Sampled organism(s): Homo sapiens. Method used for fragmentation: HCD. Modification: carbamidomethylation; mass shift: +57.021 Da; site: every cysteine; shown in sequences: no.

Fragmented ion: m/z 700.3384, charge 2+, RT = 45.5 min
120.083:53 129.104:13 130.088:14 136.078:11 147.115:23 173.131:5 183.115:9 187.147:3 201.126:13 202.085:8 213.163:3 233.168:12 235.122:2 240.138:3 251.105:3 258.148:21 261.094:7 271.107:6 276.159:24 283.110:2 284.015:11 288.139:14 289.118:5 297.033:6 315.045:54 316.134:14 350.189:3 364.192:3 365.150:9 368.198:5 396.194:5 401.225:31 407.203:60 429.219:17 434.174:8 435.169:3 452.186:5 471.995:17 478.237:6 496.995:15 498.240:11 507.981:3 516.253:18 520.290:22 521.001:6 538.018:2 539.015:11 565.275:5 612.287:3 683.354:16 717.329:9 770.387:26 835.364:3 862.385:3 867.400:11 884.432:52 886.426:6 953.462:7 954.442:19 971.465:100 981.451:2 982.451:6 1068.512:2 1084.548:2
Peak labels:
147.115	y1 +K
276.159	y2 +E
407.203	y3 +M
520.290	y4 +I
683.354	y5 +Y
770.387	y6 +S
884.432	y7 +N
971.465	y8 +S
1084.548	y9 +L
316.134	b3 +[-17.0265]-QGF
429.219	b4 +L
516.253	b5 +S
717.329	b7 +NS
129.104	y1-H2O
130.088	y1-NH3
258.148	y2-H2O
867.400	y7-NH3
953.462	y8-H2O
954.442	y8-NH3
498.240	b5-H2O
612.287	b6-H2O
862.385	b8-H2O
288.139	a3
401.225	a4
173.131	int. LS-CO
183.115	int. LS-H2O
201.126	int. LS
202.085	int. SN
251.105	int. SY
261.094	int. ME
271.107	int. SNS-H2O
289.118	int. SNS
364.192	int. SYI
365.150	int. NSY
452.186	int. SNSY
478.237	int. NSYI
120.083	immonium F
136.078	immonium Y
Shortlist:
1. [-17.0265]-QGFLSNSYIMEK | very high
Chemical formula: C63H94N14O20S; Monoisotopic mass: 1398.6490 Da; Cleavages seen: 9 of 11; Taxon: Homo sapiens